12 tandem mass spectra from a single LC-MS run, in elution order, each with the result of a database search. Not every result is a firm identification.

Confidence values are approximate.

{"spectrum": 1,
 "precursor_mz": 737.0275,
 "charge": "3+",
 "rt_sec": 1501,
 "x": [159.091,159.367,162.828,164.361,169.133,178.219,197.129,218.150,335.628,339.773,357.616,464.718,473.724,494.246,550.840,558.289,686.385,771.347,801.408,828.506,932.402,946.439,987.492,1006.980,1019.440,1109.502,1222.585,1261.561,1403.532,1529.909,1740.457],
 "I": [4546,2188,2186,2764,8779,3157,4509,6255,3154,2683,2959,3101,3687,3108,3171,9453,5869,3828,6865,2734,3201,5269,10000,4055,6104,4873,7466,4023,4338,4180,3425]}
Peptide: [Delta:H(2)C(2)]-AVSHTHASEYLWDKPQDAK
Confidence in the match: 35%
Peak labels: 218.15 = y2, 558.29 = y5, 686.39 = y6, 801.41 = y7, 987.49 = y8, 494.25 = y8++, 1006.98 = y17++, 197.13 = b2, 946.44 = b9, 473.72 = b9++, 1109.50 = b10, 1222.59 = b11, 464.72 = b9-H2O++, 169.13 = a2, 159.09 = imm W

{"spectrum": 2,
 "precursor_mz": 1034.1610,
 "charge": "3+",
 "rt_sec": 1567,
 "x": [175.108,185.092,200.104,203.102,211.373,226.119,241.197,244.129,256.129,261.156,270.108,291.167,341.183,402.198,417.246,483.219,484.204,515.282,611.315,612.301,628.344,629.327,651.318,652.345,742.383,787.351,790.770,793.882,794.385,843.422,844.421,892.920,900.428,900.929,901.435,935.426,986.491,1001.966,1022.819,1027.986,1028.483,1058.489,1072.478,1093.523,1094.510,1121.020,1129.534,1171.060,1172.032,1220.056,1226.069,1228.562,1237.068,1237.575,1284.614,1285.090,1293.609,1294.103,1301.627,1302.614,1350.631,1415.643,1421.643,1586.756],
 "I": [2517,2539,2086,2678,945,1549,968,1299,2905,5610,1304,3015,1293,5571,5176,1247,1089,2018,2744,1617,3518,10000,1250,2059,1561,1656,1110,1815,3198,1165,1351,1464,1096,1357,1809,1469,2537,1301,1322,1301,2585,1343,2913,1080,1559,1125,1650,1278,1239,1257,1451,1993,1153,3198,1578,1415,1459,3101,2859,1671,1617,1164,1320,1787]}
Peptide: TTAQIHTNYRDGLDVN[Deamidated]SNNAATNPNGVNK
Confidence in the match: 90%
Precursor mass error: +0.2 ppm
Intensity explained: 59%
Protein match: Outer membrane protein beta-barrel domain-containing protein (Fjoh_1311, A5FKD0)
Peak labels: 261.16 = y2, 417.25 = y4, 628.34 = y6, 742.38 = y7, 1415.64 = y14, 900.43 = y18++, 1293.61 = y24++, 203.10 = b2, 402.20 = b4, 515.28 = b5, 652.35 = b6, 1301.63 = b11, 651.32 = b11++, 1586.76 = b14, 793.88 = b14++, 900.93 = b16++, 1058.49 = b19++, 1129.53 = b21++, 1237.07 = b23++, 244.13 = y2-NH3, 611.32 = y6-NH3, 1285.09 = y24-NH3++, 185.09 = b2-H2O, 256.13 = b3-H2O, 1121.02 = b21-NH3++, 1228.56 = b23-NH3++, 175.11 = a2, 1028.48 = parent-NH3+++, 200.10 = int(AQ), 794.39 = b14++ M+1, 901.44 = b16++ M+1, 1237.58 = b23++ M+1, 1294.10 = y24++ M+1

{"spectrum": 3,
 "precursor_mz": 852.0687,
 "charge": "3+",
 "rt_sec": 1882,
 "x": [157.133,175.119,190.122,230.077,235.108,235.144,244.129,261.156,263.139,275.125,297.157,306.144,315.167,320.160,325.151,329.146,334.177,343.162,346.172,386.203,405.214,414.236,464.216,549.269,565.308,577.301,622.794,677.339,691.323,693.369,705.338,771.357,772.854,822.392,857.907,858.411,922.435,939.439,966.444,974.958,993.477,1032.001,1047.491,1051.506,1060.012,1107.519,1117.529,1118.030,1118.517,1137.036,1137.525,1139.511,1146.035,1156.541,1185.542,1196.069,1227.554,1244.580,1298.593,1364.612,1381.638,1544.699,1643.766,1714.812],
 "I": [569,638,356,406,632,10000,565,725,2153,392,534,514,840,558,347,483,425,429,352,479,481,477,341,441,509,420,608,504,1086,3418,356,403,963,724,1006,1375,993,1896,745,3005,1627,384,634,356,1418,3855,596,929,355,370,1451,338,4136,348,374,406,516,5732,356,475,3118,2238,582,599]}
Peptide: YVGN[Deamidated]GIAYAVYHHNANDQGYVAR via the M+1 peak
Confidence in the match: 90%
Intensity explained: 85%
Protein match: Hypothetical lipoprotein (Fjoh_4072, A5FCI7)
Peak labels: 175.12 = y1, 565.31 = y5, 693.37 = y6, 922.44 = y8, 993.48 = y9, 1107.52 = y10, 1244.58 = y11, 622.79 = y11++, 1381.64 = y12, 691.32 = y12++, 1544.70 = y13, 772.85 = y13++, 1643.77 = y14, 822.39 = y14++, 1714.81 = y15, 857.91 = y15++, 939.44 = y16++, 974.96 = y17++, 1060.01 = y19++, 1117.53 = y20++, 1146.04 = y21++, 263.14 = b2, 320.16 = b3, 1227.55 = y11-NH3, 1364.61 = y12-NH3, 966.44 = y17-NH3++, 1051.51 = y19-NH3++, 1137.04 = y21-H2O++, 1137.53 = y21-NH3++, 235.14 = a2, 230.08 = int(ND), 235.11 = int(AY), 275.13 = int(HH), 306.14 = int(AYA), 329.15 = int(VGN[Deamidated]G), 334.18 = int(YAV), 343.16 = int(GN[Deamidated]GI), 405.21 = int(GIAY), 858.41 = y15++ M+1, 1118.03 = y20++ M+1

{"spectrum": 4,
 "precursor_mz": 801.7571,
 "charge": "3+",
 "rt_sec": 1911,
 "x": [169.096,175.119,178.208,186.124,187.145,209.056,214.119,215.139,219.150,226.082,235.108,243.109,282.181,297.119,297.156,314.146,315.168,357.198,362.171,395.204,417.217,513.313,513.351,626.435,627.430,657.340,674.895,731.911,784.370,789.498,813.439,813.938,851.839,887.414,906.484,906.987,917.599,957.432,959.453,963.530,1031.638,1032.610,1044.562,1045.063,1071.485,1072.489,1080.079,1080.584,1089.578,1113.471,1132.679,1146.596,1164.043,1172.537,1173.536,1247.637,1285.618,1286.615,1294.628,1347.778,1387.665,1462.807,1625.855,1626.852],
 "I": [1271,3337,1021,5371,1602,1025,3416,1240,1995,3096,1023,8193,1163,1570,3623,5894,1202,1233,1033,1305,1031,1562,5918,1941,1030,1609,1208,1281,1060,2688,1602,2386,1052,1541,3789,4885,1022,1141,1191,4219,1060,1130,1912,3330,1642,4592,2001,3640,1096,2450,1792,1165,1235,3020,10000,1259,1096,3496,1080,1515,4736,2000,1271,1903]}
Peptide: NQAYISVYDNTTNKYIPLKR via the M+2 peak
Confidence in the match: 99%
Intensity explained: 45%
Protein match: YD repeat protein (Fjoh_2667, A5FDH9)
Peak labels: 175.12 = y1, 513.35 = y4, 626.44 = y5, 789.50 = y6, 917.60 = y7, 1031.64 = y8, 1132.68 = y9, 1347.78 = y11, 1462.81 = y12, 731.91 = y12++, 1625.86 = y13, 813.44 = y13++, 906.48 = y15++, 1044.56 = y17++, 1080.08 = y18++, 243.11 = b2, 314.15 = b3, 226.08 = b2-NH3, 297.12 = b3-NH3, 813.94 = y13++ M+1, 906.99 = y15++ M+1, 1045.06 = y17++ M+1, 1080.58 = y18++ M+1, 1626.85 = y13 M+1

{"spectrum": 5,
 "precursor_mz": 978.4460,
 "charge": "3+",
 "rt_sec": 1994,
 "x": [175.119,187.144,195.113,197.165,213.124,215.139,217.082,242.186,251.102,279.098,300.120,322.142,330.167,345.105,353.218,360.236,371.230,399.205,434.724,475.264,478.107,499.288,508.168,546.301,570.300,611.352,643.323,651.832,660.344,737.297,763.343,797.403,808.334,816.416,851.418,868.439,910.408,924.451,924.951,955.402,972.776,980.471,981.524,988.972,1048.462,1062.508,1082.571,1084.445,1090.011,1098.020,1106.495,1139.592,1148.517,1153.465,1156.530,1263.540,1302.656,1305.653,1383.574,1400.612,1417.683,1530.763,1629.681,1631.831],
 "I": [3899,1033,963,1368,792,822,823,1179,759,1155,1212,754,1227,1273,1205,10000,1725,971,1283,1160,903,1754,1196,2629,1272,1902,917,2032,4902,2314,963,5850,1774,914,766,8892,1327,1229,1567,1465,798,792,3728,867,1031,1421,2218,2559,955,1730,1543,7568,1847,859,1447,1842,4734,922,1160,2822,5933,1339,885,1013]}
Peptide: YDNDLVVEEYYKHDTHFQEEMAR via the M+2 peak
Confidence in the match: 90%
Intensity explained: 14%
Protein match: Cytochrome C oxidase Cbb3 (Fjoh_2540, A5FGU4)
Peak labels: 175.12 = y1, 763.34 = y6, 910.41 = y7, 1148.52 = y9, 1263.54 = y10, 1400.61 = y11, 1106.50 = y17++, 279.10 = b2, 508.17 = b4, 1383.57 = y11-NH3, 251.10 = a2

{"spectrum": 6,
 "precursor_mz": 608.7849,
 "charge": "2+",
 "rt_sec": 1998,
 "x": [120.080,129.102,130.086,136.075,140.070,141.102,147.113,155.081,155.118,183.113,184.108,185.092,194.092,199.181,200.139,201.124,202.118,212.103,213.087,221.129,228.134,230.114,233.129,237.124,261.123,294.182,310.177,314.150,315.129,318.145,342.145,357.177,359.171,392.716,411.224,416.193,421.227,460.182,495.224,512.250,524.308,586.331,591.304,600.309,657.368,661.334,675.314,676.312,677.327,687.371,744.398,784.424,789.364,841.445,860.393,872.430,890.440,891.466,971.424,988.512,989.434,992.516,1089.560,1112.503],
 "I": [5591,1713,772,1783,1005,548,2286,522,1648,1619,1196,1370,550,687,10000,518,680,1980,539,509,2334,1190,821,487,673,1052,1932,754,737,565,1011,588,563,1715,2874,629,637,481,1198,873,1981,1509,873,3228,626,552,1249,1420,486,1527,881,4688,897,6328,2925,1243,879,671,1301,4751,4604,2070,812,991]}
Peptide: NIEANYW[Dioxidation]FK
Confidence in the match: 90%
Precursor mass error: -0.6 ppm
Intensity explained: 39%
Protein match: Putative tail fiber protein gp53-like C-terminal domain-containing protein (Fjoh_2057, A5FI81)
Peak labels: 147.11 = y1, 294.18 = y2, 512.25 = y3, 675.31 = y4, 789.36 = y5, 860.39 = y6, 989.43 = y7, 495.22 = y7++, 228.13 = b2, 357.18 = b3, 129.10 = y1-H2O, 130.09 = y1-NH3, 971.42 = y7-H2O, 200.14 = a2, 315.13 = int(EAN), 120.08 = imm F, 136.08 = imm Y

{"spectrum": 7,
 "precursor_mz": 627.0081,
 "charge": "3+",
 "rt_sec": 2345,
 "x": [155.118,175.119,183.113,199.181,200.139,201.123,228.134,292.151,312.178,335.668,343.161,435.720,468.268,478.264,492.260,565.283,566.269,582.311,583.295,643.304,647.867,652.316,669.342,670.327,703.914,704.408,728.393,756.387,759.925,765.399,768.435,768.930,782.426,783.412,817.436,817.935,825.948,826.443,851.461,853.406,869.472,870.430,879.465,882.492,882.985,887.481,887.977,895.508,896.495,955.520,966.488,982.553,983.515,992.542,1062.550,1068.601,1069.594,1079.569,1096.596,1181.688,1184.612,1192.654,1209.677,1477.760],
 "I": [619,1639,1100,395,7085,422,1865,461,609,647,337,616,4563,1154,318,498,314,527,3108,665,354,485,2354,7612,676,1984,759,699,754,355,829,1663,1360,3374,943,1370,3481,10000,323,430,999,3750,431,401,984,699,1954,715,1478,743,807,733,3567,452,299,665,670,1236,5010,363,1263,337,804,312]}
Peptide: NLDEIREILLSN[Deamidated]GVHR
Confidence in the match: 99%
Precursor mass error: +3.5 ppm
Intensity explained: 76%
Protein match: Probable nicotinate-nucleotide pyrophosphorylase [carboxylating] (Fjoh_3488, A5FE64)
Peak labels: 175.12 = y1, 312.18 = y2, 468.27 = y4, 583.30 = y5, 292.15 = y5++, 670.33 = y6, 335.67 = y6++, 783.41 = y7, 896.50 = y8, 647.87 = y11++, 704.41 = y12++, 768.93 = y13++, 826.44 = y14++, 882.99 = y15++, 228.13 = b2, 343.16 = b3, 870.43 = b7, 435.72 = b7++, 983.52 = b8, 492.26 = b8++, 1096.60 = b9, 1209.68 = b10, 566.27 = y5-NH3, 652.32 = y6-H2O, 765.40 = y7-H2O, 879.47 = y8-NH3, 759.93 = y13-H2O++, 817.44 = y14-H2O++, 817.94 = y14-NH3++, 853.41 = b7-NH3, 966.49 = b8-NH3, 1079.57 = b9-NH3, 1192.65 = b10-NH3, 200.14 = a2, 955.52 = a8, 1068.60 = a9, 1181.69 = a10, 183.11 = int(LS-H2O), 201.12 = int(LS)

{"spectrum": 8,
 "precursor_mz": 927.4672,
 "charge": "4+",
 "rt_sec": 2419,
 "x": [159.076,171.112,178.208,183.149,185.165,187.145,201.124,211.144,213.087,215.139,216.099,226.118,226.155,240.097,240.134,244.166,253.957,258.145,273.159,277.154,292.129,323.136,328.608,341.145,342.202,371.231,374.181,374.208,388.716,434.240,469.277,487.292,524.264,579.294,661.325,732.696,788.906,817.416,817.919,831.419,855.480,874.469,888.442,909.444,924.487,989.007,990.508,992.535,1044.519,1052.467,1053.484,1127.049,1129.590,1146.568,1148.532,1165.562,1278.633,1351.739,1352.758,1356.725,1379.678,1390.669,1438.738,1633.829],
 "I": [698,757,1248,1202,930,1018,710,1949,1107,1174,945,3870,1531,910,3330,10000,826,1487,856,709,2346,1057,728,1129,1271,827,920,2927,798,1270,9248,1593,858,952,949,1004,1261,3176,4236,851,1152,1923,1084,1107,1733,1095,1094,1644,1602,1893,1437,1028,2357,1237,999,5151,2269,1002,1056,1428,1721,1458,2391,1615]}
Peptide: EKPLYIGFFNTGAYQETIGGYGGLHHC[Carbamidomethyl]LIPQPK via the M+1 peak
Confidence in the match: 85%
Intensity explained: 63%
Protein match: Orn/DAP/Arg decarboxylase 2 (Fjoh_2811, A5FG36)
Peak labels: 244.17 = y2, 469.28 = y4, 855.48 = y7, 992.54 = y8, 1129.59 = y9, 1356.73 = y12, 788.91 = y14++, 1633.83 = y15, 817.42 = y15++, 924.49 = y17++, 989.01 = y18++, 1379.68 = y25++, 258.15 = b2, 1438.74 = b13, 226.16 = y2-H2O, 1044.52 = y19-NH3++, 240.13 = b2-H2O, 159.08 = int(TG), 171.11 = int(IG), 183.15 = int(PL-CO), 187.15 = int(TI-CO), 211.14 = int(PL), 215.14 = int(TI), 216.10 = int(NT), 226.12 = int(PQ), 277.15 = int(LY), 292.13 = int(YQ), 374.21 = int(PLY), 487.29 = int(PLYI), 524.26 = int(HC[Carbamidomethyl]LI), 817.92 = y15++ M+1

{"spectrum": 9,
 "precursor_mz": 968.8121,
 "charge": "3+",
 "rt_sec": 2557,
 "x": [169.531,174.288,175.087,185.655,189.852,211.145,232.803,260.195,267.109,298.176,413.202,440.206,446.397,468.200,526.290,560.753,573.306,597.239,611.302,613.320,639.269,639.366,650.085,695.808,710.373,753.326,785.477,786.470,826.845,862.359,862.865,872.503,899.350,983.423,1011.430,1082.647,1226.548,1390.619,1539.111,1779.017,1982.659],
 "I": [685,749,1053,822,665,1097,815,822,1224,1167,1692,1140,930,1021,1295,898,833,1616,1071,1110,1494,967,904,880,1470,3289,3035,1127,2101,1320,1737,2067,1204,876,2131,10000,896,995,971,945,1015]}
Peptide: GAW[Oxidation]HEWDIHEIDM[Oxidation]AVPLSPSEVLLK
Confidence in the match: 65%
Could also be: GAWH[Oxidation]EWDIHEIDM[Oxidation]AVPLSPSEVLLK 5%
These differ only in where the modification sits.
Peak labels (first sequence): 260.20 = y2, 785.48 = y7, 872.50 = y8, 1082.65 = y10, 468.20 = b4, 597.24 = b5, 1011.43 = b8, 639.27 = b10++, 1390.62 = b11, 695.81 = b11++, 753.33 = b12++, 826.85 = b13++, 862.36 = b14++, 440.21 = a4, 211.15 = int(PL), 267.11 = int(HE), 298.18 = int(PLS), 413.20 = int(PSEV), 526.29 = int(PSEVL), 611.30 = int(PLSPSE), 639.37 = int(PSEVLL), 862.87 = b14++ M+1

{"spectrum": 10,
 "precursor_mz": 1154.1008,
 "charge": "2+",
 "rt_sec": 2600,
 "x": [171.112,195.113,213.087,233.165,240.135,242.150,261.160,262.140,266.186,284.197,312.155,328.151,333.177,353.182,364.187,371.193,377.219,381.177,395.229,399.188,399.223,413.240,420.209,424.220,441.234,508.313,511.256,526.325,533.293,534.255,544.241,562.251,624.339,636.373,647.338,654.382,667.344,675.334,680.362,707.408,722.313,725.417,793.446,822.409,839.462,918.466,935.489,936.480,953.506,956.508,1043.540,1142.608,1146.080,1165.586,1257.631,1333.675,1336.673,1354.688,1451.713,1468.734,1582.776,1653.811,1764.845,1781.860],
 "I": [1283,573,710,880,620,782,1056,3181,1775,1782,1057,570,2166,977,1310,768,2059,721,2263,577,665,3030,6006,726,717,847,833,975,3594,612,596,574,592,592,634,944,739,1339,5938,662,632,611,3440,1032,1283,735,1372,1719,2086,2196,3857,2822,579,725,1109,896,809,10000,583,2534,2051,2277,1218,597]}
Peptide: [Acetyl]-LKELQANNPDVSYLFLSADK
Confidence in the match: 60%
Could also be: LK[Acetyl]ELQANNPDVSYLFLSADK 25%
These differ only in where the modification sits.
Protein match: Alkyl hydroperoxide reductase/ Thiol specific antioxidant/ Mal allergen (Fjoh_3503, A5FE43)
Peak labels (first sequence): 262.14 = y2, 333.18 = y3, 420.21 = y4, 533.29 = y5, 680.36 = y6, 793.45 = y7, 956.51 = y8, 1043.54 = y9, 1142.61 = y10, 1257.63 = y11, 1354.69 = y12, 1468.73 = y13, 1582.78 = y14, 1653.81 = y15, 1781.86 = y16, 284.20 = b2, 413.24 = b3, 526.33 = b4, 654.38 = b5, 725.42 = b6, 839.46 = b7, 953.51 = b8, 1165.59 = b10, 1336.67 = y12-H2O, 1451.71 = y13-NH3, 1764.85 = y16-NH3, 266.19 = b2-H2O, 395.23 = b3-H2O, 508.31 = b4-H2O, 636.37 = b5-H2O, 707.41 = b6-H2O, 935.49 = b8-H2O, 936.48 = b8-NH3, 1333.68 = b12-H2O, 667.34 = b12-H2O++, 213.09 = int(PD), 233.17 = int(LF-CO), 242.15 = int(LQ), 261.16 = int(LF), 312.16 = int(PDV), 353.18 = int(ELQ-H2O), 364.19 = int(SYL), 371.19 = int(ELQ), 399.19 = int(PDVS), 424.22 = int(YLF), 511.26 = int(SYLF), 562.25 = int(PDVSY), 675.33 = int(PDVSYL)

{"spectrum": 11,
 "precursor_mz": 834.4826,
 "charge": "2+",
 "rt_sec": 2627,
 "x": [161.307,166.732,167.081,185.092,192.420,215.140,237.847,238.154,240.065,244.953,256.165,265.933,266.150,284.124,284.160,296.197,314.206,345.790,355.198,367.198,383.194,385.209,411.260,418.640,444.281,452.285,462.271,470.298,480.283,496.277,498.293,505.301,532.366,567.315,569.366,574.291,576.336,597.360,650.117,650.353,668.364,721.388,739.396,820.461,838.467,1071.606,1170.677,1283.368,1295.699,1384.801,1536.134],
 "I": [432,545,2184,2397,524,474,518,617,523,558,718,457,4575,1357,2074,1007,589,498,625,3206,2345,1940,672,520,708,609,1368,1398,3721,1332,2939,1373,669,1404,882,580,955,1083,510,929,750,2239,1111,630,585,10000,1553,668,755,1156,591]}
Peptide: PSVTLVPADVLATAVSK
Confidence in the match: 90%
Precursor mass error: +0.1 ppm
Intensity explained: 73%
Protein match: Beta sliding clamp (Fjoh_2720, A5FGC6)
Peak labels: 505.30 = y5, 576.34 = y6, 1071.61 = y11, 1170.68 = y12, 1384.80 = y14, 185.09 = b2, 284.16 = b3, 385.21 = b4, 498.29 = b5, 597.36 = b6, 167.08 = b2-H2O, 266.15 = b3-H2O, 367.20 = b4-H2O, 480.28 = b5-H2O, 256.17 = a3, 470.30 = a5, 569.37 = a6, 215.14 = int(TL), 284.12 = int(PAD), 296.20 = int(VTL-H2O), 314.21 = int(VTL), 383.19 = int(VPAD), 411.26 = int(TLVP), 496.28 = int(PADVL), 567.32 = int(PADVLA)

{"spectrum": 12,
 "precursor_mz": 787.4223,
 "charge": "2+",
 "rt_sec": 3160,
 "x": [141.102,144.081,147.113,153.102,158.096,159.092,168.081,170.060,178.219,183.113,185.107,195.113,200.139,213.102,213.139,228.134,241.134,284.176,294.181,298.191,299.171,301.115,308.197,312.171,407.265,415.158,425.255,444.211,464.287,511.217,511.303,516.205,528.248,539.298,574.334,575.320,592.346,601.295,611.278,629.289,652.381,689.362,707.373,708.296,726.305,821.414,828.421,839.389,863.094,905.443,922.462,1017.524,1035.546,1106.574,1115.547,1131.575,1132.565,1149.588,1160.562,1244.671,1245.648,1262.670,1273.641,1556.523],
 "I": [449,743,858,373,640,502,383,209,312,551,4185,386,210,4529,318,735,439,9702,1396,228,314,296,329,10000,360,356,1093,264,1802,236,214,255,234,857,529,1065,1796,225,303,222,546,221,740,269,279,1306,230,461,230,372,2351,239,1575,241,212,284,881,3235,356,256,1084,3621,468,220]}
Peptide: [Delta:H(2)C(2)]-VWLNLTNDQGLFK
Confidence in the match: 80%
Peak labels: 147.11 = y1, 294.18 = y2, 407.27 = y3, 464.29 = y4, 592.35 = y5, 707.37 = y6, 821.41 = y7, 922.46 = y8, 1035.55 = y9, 1149.59 = y10, 1262.67 = y11, 312.17 = b2, 425.26 = b3, 539.30 = b4, 652.38 = b5, 575.32 = y5-NH3, 689.36 = y6-H2O, 905.44 = y8-NH3, 1131.58 = y10-H2O, 1132.57 = y10-NH3, 1244.67 = y11-H2O, 1245.65 = y11-NH3, 284.18 = a2, 511.30 = a4, 200.14 = int(LN-CO), 228.13 = int(LN), 299.17 = int(QGL), 301.12 = int(DQG), 415.16 = int(NDQG), 444.21 = int(LTND), 159.09 = imm W

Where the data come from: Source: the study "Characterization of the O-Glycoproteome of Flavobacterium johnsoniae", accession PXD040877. Species: Flavobacterium johnsoniae UW101. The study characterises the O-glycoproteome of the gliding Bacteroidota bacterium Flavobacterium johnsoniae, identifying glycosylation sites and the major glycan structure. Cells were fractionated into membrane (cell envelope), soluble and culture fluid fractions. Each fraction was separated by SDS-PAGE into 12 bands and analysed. Recorded for this sample: strain: UW101; extract: SDS-PAGE gel bands, trypsin digest. Digestion protease: trypsin. The mass spectrometer was Orbitrap Fusion Lumos.